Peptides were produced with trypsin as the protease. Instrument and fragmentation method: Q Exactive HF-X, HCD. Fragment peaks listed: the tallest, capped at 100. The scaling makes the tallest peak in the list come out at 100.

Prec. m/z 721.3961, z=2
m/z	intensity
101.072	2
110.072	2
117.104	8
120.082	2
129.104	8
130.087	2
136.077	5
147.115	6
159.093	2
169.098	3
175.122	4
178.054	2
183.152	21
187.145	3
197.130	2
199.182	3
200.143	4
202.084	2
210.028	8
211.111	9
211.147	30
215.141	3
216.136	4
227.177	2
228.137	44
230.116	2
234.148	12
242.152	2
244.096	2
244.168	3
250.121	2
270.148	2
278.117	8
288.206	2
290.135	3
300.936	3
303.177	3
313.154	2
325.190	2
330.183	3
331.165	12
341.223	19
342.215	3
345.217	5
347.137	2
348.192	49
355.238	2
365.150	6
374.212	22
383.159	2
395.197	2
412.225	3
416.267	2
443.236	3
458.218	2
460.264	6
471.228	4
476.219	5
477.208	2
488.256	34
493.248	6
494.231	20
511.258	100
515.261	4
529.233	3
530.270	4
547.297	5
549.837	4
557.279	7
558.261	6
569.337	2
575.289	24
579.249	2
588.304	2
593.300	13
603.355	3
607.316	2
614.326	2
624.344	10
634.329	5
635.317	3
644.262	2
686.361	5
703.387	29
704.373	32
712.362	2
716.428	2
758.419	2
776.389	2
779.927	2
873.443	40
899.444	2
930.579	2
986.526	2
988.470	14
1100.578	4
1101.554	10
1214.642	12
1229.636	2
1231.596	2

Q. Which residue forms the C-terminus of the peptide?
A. Lysine, i.e. K.

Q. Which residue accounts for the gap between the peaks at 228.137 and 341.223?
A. The residue matching the gap of 113.086 is leucine or isoleucine (L/I), residue mass 113.084.

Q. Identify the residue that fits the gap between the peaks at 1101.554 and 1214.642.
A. Difference 113.088, in line with leucine or isoleucine (L/I) (residue mass 113.084).

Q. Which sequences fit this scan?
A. VQLLDPSTNEPTK
Est. probability: 90%

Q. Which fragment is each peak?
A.
- 101.072: imm Q
- 129.104: y_1-H2O
- 130.087: y_1-NH3
- 147.115: y_1
- 200.143: a_2
- 211.111: b_2-NH3
- 228.137: b_2
- 341.223: b_3
- 345.217: y_3
- 355.238: QLL internal
- 529.233: PSTNE internal
- 569.337: b_5
- 588.304: y_5
- 776.389: y_7
- 873.443: y_8
- 988.470: y_9
- 1101.554: y_10
- 1214.642: y_11

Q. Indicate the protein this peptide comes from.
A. Large ribosomal subunit protein uL24 (rplX, A0AB35FZP4, Leuconostoc gelidum), residues 68 to 80.

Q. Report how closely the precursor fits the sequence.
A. The calculated m/z is 721.3803, so the error is +21.9 ppm.

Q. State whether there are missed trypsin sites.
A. There are none.